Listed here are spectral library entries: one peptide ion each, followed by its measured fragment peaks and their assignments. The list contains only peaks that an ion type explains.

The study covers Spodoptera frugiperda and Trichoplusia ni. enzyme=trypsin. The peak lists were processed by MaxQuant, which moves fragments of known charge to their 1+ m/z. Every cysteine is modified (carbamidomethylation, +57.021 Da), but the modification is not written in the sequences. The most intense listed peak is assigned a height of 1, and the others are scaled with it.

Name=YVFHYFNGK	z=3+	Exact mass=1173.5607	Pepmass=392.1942
peak_mz             relative abundance  label
110.072             0.38                imm(H)
120.081             0.47                imm(F)
129.102             0.30                y1-H2O
130.086             0.18                y1-NH3
136.076             1.00                imm(Y)
147.113             0.24                y1
187.108             0.02                y2-NH3
204.134             0.09                y2
235.144             0.13                a2
257.139             0.08                int(FH-CO)
285.134             0.16                int(FH)
318.177             0.09                y3
374.675             0.02                y6-NH3++
384.203             0.05                int(VFH)
448.201             0.06                int(FHY)
465.246             0.10                y4
611.276             0.03                y5-NH3
628.308             0.13                y5
765.366             0.25                y6
912.435             0.05                y7
//
ID confidence: near certain, 99%

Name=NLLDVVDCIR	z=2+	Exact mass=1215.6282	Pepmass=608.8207
peak_mz             relative abundance  label
158.092             0.03                y1-NH3
175.119             0.18                y1
200.139             1.00                a2
201.123             0.03                int(LD-CO)
228.134             0.33                b2
229.118             0.06                int(LD)
271.176             0.03                y2-NH3
288.203             0.02                y2
323.211             0.03                b3-H2O
324.190             0.05                b3-NH3
328.186             0.03                int(LDV)
341.217             0.15                b3
375.133             0.02                int(VDC)
431.206             0.03                y3-NH3
448.233             0.27                y3
456.246             0.04                b4
546.234             0.03                y4-NH3
563.260             0.14                y4
662.328             0.25                y5
761.396             0.34                y6
859.400             0.03                y7-NH3
876.423             0.57                y7
989.507             0.51                y8
//
ID confidence: near certain, 99%

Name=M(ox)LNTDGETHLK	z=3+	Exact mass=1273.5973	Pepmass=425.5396
peak_mz             relative abundance  label
110.072             1.00                imm(H)
129.102             0.60                y1-H2O
130.086             0.33                y1-NH3
147.113             0.44                y1
159.076             0.08                int(GE-CO)
187.071             0.09                int(GE)
188.102             0.09                int(NT-CO)
197.129             0.17                b2-CH4SO
198.087             0.07                int(NT-H2O)
199.131             0.11                y3++
216.098             0.14                int(NT)
223.156             0.15                int(HL-CO)
233.132             0.55                a2
239.114             0.35                int(TH)
249.655             0.15                y4++
251.151             0.29                int(HL)
260.197             0.35                y2
261.128             0.20                b2
311.172             0.20                b3-CH4SO
352.199             0.24                int(THL)
375.170             0.07                b3
397.256             0.26                y3
412.220             0.15                b4-CH4SO
476.220             0.07                b4
498.305             0.47                y4
584.269             0.08                b6-CH4SO
609.336             0.21                y5-H2O
627.350             0.08                y5
666.359             0.19                y6-H2O
684.368             0.53                y6
781.385             0.10                y7-H2O
799.394             0.26                y7
900.442             0.07                y8
//
ID confidence: near certain, 99%

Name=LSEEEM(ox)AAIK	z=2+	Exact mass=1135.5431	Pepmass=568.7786
peak_mz             relative abundance  label
129.102             0.74                y1-H2O
130.086             0.41                y1-NH3
147.113             0.72                y1
173.129             1.00                a2
183.113             0.38                b2-H2O
201.123             0.53                b2
260.197             0.33                y2
312.155             0.15                b3-H2O
331.234             0.31                y3
346.125             0.10                int(SEE)
402.271             0.32                y4
485.309             0.17                y5-CH4SO
549.306             0.21                y5
614.350             0.25                y6-CH4SO
678.349             0.28                y6
743.394             0.33                y7-CH4SO
807.392             0.38                y7
872.435             0.39                y8-CH4SO
936.433             0.20                y8
959.467             0.58                y9-CH4SO
1023.465            0.40                y9
//
ID confidence: near certain, 99%

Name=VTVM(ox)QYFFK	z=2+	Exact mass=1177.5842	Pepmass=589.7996
peak_mz             relative abundance  label
120.081             0.49                imm(F)
129.102             0.39                y1-H2O
130.087             0.23                y1-NH3
136.076             0.42                imm(Y)
147.113             0.41                y1
173.129             1.00                a2
183.113             0.34                b2-H2O
201.124             0.45                b2
282.181             0.13                b3-H2O
294.181             0.30                y2
375.168             0.16                int(VM(ox)Q)
441.251             0.24                y3
604.316             0.20                y4
715.349             0.13                y5-NH3
732.374             0.10                y5
815.412             0.61                y6-CH4SO
879.405             0.33                y6
914.477             0.25                y7-CH4SO
978.478             0.09                y7
1015.526            0.17                y8-CH4SO
//
ID confidence: near certain, 99%